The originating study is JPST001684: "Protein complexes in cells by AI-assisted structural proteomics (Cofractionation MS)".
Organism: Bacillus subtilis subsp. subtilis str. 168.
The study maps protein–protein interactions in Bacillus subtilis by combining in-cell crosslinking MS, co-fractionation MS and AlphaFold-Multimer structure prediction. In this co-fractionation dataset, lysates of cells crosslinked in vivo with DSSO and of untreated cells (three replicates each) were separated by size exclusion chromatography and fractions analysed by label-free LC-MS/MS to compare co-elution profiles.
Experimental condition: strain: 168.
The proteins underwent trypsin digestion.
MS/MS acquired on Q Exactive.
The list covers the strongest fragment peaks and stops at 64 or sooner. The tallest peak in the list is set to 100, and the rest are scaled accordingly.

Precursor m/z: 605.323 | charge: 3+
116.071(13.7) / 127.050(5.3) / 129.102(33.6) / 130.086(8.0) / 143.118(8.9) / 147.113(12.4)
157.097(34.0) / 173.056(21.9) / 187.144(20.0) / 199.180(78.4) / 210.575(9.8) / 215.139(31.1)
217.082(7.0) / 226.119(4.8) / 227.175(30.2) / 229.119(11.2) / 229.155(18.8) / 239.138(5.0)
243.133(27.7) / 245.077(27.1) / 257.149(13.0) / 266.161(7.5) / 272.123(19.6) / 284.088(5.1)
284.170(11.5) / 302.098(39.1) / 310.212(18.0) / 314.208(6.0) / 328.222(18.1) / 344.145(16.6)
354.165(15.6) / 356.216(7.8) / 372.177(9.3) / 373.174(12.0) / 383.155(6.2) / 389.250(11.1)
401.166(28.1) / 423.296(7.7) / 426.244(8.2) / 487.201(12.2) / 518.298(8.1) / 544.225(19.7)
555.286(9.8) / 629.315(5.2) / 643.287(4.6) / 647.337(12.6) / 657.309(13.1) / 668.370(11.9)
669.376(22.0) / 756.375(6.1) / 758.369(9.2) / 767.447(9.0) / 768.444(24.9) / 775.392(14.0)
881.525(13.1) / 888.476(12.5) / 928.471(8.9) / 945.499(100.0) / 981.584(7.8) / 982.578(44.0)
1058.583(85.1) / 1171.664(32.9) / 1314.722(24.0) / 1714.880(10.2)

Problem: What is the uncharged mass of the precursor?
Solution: 1812.947 Da; that is (m/z − 1.00728) times 3.

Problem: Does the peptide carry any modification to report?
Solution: Reportable modification: yes; methylation on E6.

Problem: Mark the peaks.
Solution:
- y1 +K, 147.113
- y3 +NK, 389.250
- y5 +EE, 647.337
- y6 +Q, 775.392
- y7 +L, 888.476
- y8 +G, 945.499
- y9 +I, 1058.583
- y10 +I, 1171.664
- y11 +E[Methyl], 1314.722
- y15, 1714.880
- b2 +VG, 157.097
- b3 +D, 272.123
- b4 +E, 401.166
- b6 +VE[Methyl], 643.287
- b7 +I, 756.375
- y1-NH3, 130.086
- y6-NH3, 758.369
- y8-NH3, 928.471
- b4-H2O, 383.155
- a2, 129.102
- a4, 373.174
- int(GD), 173.056
- int(II-CO), 199.180
- int(VE[Methyl]-CO), 215.139
- int(DE-CO), 217.082
- int(II), 227.175
- int(EV), 229.119
- int(E[Methyl]I-CO), 229.155
- int(E[Methyl]I-H2O), 239.138
- int(VE[Methyl]), 243.133
- int(DE), 245.077
- int(E[Methyl]I), 257.149
- int(GDE-H2O), 284.088
- int(GDE), 302.098
- int(DEV), 344.145
- int(EVE[Methyl]-H2O), 354.165
- int(VE[Methyl]I), 356.216
- int(EVE[Methyl]), 372.177
- int(DEVE[Methyl]), 487.201

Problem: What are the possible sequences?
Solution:
- VGDEVE[Methyl]IIGLQEENKK (90%)